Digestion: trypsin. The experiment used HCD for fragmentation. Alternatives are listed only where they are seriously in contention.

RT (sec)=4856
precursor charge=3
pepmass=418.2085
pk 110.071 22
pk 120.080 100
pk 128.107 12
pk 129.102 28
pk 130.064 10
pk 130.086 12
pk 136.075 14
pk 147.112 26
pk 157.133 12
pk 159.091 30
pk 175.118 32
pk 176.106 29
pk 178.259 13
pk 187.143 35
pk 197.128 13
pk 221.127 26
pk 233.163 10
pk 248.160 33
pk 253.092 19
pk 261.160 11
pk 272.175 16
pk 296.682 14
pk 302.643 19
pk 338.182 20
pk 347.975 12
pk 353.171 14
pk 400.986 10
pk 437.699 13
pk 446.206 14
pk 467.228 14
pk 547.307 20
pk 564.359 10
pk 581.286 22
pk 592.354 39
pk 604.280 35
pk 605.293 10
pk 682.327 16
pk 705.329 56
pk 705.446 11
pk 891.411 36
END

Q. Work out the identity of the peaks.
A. 175.118 (y1+) | 338.182 (y2+) | 467.228 (y3+) | 604.280 (y4+) | 302.643 (y4++) | 705.329 (y5+) | 353.171 (y5++) | 891.411 (y6+) | 446.206 (y6++) | 437.699 (y6-NH3++) | 221.127 (a2+) | 110.071 (imm(H)) | 120.080 (imm(F)) | 136.075 (imm(Y)) | 159.091 (imm(W))

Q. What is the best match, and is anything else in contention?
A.
#1 FTLWTHEYR [0.99]

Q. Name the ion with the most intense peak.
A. That peak, m/z 120.080, is imm(F): the immonium ion of phenylalanine.

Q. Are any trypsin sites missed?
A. No missed cleavages.

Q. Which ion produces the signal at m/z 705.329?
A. The identity of the m/z 705.329 peak is y5+: the last 5 residues (THEYR), charge 1+.